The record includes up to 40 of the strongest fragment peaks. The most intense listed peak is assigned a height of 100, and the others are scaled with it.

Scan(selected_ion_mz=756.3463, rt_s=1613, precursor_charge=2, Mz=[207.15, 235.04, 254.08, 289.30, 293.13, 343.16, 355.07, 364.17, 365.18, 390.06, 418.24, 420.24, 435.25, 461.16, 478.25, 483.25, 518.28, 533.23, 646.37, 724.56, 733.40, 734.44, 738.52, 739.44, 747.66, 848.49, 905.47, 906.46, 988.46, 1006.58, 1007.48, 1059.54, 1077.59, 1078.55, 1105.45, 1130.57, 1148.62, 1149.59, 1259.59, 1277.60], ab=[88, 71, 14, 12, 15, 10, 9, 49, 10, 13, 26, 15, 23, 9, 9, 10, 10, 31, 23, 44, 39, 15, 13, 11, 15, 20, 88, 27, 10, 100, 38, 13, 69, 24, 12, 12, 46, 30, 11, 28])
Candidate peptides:
- AYEAATGDSLDEAAK, probability 99%
Calculated monoisotopic mass: 1510.6787 Da
Precursor error: -0.5 ppm
Matched intensity: 83%
Cleavages seen: 11 of 14
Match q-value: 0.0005
Observed mass: 1510.678 Da
Order taken from the database: A1-Y2, A13-K15
Interpreted peaks:
- a2, 207.15
- b2, 235.04
- y3, 289.30
- b3, 364.17
- b3+i, 365.18
- y4, 418.24
- b4, 435.25
- a5, 478.25
- y5, 533.23
- y6, 646.37
- y7, 733.40
- y7+i, 734.44
- precursor-H2O²⁺, 747.66
- y8, 848.49
- y9, 905.47
- y9+i, 906.46
- y10-H2O, 988.46
- y10, 1006.58
- y10+i, 1007.48
- y11-H2O, 1059.54
- y11, 1077.59
- y11+i, 1078.55
- y12-H2O, 1130.57
- y12, 1148.62
- y12+i, 1149.59
- y13-H2O, 1259.59
- y13, 1277.60

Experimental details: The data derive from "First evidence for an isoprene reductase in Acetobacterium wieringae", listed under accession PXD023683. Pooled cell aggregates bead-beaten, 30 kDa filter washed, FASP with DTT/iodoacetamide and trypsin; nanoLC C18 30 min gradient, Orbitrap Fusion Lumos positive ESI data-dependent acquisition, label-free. Sample details: organism: enrichment culture (Acetobacterium wieringae and Comamonas sp.); material: cells; medium: H2/bicarbonate minimal medium; treatment: isoprene; time: 10 days. Digestion enzyme: trypsin. Instrument used: Orbitrap Fusion Lumos. Fragmentation used: HCD. MS2 resolution: low (0.5 m/z tolerance).